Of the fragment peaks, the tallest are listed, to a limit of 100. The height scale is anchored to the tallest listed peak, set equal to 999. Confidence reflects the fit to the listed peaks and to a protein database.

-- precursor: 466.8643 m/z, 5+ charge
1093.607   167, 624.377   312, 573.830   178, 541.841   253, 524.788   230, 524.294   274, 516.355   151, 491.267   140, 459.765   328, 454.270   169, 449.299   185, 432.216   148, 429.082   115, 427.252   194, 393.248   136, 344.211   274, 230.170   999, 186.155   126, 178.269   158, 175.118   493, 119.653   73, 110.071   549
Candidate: [TMT6plex]-NM[Oxidation]LK[TMT6plex]GQHEK[TMT6plex]EAADR - 90%
Modified residues: a TMT 6/10/11-plex tag on the N-terminus, oxidation on M2, a TMT 6/10/11-plex tag on K4 and a TMT 6/10/11-plex tag on K9 | Error: +3.0 ppm | Share of listed intensity explained: 57% | Bond coverage: 6 of 13 | Order not shown by the fragments: M2-Q6, K9-E10, A11-D13
Peak labels: y1 at 175.118 | y4 at 432.216 | y6 2+ at 459.765 | y7 2+ at 524.294 | b1 at 344.211 | b6 2+ at 573.830 | H immonium at 110.071 | whole tag at 230.170

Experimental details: The study's record names Homo sapiens and Rattus norvegicus. The peptides come from proteins digested with Arg-C. Fragmentation: HCD; instrument: Orbitrap Fusion Lumos.